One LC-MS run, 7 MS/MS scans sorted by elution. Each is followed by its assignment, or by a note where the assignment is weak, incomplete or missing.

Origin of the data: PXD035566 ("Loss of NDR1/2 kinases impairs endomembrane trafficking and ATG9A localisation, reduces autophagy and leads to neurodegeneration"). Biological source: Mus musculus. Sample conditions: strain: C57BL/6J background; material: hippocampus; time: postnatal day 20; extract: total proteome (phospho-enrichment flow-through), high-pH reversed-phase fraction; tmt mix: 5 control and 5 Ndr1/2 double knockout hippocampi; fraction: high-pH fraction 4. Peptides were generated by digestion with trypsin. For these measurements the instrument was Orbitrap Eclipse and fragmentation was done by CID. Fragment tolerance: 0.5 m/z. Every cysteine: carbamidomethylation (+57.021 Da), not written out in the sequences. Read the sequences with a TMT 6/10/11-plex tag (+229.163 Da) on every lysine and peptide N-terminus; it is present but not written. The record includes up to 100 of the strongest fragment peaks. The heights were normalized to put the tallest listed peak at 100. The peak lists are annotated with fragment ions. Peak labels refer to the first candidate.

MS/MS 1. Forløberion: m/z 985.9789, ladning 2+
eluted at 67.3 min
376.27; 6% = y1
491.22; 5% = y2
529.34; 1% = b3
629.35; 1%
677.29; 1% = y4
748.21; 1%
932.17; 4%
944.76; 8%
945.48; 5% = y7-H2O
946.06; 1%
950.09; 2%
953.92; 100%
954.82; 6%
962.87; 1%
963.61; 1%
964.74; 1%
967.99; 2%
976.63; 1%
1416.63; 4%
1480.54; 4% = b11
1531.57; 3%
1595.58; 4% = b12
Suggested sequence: LGEM(ox)W(diox)NNTAADDK, tentative

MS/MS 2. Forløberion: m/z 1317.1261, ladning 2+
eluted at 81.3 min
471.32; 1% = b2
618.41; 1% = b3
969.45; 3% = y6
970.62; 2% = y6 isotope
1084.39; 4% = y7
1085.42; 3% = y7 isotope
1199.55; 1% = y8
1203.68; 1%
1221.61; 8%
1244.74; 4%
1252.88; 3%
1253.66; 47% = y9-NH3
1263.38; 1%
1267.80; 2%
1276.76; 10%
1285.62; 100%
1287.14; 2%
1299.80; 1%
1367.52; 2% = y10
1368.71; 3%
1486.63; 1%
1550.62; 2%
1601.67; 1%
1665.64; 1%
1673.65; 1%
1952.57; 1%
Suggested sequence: LQM(ox)PVMGM(diox)TPADDFCQGTK, speculative or LQM(ox)PVM(diox)GMTPADDFCQGTK, speculative
Positional isomers that this scan does not fully resolve.

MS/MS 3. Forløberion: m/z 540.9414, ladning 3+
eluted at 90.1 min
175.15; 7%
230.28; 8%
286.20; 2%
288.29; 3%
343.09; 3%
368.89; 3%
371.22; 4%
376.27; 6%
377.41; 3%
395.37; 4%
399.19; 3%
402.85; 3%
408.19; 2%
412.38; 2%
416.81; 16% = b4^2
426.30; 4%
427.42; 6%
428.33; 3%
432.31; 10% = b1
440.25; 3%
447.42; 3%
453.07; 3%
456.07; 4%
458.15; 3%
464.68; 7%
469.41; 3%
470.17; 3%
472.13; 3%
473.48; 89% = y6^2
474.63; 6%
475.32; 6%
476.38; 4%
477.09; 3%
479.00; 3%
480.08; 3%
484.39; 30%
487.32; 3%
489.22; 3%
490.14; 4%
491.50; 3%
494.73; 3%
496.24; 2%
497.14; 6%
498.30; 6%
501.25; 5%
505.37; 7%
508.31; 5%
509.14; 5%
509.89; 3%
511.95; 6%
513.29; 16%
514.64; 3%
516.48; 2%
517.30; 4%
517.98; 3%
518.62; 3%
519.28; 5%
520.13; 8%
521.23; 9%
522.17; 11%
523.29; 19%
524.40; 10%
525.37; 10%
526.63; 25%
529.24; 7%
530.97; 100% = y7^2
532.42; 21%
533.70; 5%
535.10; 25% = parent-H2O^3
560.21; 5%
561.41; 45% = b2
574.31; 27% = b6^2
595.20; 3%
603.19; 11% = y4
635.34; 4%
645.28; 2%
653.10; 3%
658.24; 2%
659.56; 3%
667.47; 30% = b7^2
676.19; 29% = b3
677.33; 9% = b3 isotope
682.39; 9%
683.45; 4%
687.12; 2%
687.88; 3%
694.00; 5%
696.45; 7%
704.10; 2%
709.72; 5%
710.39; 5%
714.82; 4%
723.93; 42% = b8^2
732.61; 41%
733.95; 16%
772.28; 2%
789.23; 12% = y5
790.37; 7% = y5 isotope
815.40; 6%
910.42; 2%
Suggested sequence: W(ox)EDRWEWLR, good
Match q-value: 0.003

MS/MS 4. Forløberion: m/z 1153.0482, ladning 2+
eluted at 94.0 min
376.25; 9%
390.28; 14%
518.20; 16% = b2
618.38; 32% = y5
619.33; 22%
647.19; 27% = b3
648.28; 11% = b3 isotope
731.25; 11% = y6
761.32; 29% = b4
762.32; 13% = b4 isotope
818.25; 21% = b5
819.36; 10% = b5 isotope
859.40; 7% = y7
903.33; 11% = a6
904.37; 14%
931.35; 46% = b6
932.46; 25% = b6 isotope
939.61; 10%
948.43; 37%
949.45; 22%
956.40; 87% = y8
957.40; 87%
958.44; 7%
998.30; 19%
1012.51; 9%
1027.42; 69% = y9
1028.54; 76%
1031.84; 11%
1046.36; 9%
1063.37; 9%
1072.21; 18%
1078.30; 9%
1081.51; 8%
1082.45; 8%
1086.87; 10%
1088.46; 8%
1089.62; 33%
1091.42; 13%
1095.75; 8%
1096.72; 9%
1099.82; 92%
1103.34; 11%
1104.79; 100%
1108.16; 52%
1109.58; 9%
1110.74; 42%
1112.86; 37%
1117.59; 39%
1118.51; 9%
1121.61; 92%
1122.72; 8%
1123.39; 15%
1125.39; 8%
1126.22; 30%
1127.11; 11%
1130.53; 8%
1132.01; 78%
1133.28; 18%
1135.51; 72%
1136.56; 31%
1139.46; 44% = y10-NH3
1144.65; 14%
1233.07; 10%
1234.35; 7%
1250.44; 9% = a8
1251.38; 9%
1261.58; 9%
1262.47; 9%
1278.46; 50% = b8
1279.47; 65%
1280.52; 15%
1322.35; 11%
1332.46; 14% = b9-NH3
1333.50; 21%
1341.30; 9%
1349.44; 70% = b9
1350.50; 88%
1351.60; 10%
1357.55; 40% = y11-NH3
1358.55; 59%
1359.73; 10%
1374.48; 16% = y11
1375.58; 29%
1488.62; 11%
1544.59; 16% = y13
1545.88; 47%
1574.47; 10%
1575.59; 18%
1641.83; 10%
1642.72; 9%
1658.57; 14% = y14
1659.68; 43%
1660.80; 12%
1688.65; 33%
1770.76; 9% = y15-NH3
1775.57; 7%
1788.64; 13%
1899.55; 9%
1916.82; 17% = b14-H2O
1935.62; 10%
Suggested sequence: CQENGLW(diox)EAPQISCVPR, fair

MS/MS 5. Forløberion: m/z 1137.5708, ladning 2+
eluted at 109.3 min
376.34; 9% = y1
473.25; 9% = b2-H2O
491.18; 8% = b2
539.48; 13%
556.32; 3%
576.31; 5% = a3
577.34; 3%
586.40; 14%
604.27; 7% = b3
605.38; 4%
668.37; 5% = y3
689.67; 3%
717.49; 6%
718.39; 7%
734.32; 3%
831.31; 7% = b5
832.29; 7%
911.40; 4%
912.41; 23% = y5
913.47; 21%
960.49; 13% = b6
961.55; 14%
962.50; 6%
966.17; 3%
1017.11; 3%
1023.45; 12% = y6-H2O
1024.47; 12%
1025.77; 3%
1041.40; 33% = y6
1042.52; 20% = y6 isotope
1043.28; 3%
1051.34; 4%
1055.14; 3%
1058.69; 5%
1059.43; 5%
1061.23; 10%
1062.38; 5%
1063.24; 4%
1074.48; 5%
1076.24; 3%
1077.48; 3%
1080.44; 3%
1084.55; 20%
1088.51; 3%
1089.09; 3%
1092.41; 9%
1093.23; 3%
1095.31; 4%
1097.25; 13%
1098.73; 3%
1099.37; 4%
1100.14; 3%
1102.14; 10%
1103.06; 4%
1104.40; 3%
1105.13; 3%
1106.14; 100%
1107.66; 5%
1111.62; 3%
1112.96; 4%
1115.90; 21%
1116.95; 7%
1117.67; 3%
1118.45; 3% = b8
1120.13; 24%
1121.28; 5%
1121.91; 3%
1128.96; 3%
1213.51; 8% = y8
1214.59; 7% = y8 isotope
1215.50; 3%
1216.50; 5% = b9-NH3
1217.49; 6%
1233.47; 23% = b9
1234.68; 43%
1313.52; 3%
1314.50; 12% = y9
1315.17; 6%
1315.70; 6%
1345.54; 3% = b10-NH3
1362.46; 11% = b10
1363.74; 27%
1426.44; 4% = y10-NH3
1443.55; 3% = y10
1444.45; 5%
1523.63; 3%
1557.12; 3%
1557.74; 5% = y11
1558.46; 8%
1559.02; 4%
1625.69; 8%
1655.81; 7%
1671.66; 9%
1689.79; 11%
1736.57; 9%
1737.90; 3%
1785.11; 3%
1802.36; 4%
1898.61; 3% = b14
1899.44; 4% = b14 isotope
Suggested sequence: TCLLNETGDEPFQ(deam)YK, firm
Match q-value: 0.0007

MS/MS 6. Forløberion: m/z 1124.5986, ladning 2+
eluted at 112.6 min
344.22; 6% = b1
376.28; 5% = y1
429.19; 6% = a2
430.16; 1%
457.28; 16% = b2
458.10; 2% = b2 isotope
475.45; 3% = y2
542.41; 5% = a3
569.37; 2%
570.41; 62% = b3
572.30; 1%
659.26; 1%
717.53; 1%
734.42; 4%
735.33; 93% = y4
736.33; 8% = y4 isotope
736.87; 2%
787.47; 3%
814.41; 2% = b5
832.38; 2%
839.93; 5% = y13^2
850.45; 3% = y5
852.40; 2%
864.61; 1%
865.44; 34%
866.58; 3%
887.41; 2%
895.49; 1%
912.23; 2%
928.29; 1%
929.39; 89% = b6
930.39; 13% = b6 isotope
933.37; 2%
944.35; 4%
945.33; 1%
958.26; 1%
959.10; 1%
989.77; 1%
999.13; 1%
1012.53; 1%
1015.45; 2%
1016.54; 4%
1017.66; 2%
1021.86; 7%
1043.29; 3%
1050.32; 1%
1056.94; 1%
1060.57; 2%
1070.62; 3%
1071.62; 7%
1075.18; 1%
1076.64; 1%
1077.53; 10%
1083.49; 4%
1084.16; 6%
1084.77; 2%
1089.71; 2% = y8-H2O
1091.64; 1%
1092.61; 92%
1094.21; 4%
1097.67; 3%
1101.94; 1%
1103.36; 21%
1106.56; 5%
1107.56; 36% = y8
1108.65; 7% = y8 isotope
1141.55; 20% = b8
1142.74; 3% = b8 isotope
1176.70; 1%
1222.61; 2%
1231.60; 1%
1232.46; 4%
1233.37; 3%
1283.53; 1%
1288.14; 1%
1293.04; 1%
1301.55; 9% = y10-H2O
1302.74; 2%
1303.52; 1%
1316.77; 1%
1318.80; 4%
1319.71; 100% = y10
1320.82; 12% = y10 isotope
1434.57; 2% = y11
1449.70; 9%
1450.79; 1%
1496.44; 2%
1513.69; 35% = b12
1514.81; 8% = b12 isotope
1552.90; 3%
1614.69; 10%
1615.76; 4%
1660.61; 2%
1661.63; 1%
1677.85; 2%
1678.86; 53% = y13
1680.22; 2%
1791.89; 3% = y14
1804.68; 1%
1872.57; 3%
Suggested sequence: NLIPM(ox)DPN(deam)GLSDPYVK, fair or NLIP(ox)MDPN(deam)GLSDPYVK, speculative
Positional isomers that this scan does not fully resolve.

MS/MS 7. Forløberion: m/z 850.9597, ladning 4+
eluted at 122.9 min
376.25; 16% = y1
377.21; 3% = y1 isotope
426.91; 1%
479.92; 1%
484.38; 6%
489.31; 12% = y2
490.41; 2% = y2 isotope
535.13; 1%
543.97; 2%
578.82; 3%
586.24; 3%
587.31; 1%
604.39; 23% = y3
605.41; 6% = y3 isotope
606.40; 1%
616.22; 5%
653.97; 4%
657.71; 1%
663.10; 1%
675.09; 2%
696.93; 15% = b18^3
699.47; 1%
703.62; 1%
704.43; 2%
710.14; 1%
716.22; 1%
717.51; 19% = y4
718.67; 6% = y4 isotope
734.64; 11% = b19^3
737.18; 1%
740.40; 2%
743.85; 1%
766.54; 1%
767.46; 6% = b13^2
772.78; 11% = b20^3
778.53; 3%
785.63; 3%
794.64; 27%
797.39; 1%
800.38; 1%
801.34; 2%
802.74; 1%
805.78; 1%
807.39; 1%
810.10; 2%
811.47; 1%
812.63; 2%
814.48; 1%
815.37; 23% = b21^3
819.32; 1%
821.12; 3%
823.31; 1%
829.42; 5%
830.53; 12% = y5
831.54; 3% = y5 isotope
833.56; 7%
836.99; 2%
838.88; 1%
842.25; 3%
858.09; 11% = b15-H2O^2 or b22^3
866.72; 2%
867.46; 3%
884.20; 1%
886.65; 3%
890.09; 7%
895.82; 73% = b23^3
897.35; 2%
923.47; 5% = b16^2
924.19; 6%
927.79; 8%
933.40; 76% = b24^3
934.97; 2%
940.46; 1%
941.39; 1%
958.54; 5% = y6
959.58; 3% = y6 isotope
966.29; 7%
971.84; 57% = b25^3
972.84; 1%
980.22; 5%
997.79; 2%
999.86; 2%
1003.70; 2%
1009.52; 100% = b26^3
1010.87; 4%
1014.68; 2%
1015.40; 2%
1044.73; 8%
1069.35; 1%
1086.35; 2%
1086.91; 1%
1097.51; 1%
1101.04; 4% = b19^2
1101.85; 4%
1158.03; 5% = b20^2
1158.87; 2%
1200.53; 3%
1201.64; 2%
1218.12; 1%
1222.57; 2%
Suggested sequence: NPPSARN(deam)GGHEADAQILELNQQLLDLK, fair or N(deam)PPSARNGGHEADAQILELNQQLLDLK, speculative
Positional isomers that this scan does not fully resolve.